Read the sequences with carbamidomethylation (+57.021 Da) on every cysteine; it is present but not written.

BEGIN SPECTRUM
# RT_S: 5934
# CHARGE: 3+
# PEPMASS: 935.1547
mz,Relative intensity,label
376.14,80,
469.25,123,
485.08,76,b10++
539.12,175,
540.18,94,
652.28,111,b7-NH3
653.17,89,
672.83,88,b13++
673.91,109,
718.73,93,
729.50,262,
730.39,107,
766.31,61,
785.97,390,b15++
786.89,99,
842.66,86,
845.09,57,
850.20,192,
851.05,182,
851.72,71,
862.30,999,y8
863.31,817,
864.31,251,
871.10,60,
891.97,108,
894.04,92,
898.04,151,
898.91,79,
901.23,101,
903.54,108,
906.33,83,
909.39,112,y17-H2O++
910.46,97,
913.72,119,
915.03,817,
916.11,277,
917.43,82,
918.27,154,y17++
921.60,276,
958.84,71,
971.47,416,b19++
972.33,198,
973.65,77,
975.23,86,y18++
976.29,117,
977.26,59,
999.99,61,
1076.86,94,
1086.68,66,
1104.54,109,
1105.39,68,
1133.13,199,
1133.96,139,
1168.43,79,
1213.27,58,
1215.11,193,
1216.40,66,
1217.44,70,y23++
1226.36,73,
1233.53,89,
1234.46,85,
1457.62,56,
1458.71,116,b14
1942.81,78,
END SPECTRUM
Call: AVKALVSSVIDNFNIASDPLISDSGDR
Assignment confidence: strong, 90%
Not ruled out: none
Mods: none; Elemental formula: C121H199N33O43; Calculated monoisotopic mass: 2802.4400 Da; Mass error: +0.8 ppm; Neutral mass: 2802.442 Da; Stretches of unproven order: A1-A4, L5-V9, D11-F13, A16-P19, L20-R27

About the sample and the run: Proteins were subjected to digestion with trypsin. The peptide ions were fragmented by CID. Fragment masses are of low resolution, good to about 0.5 m/z.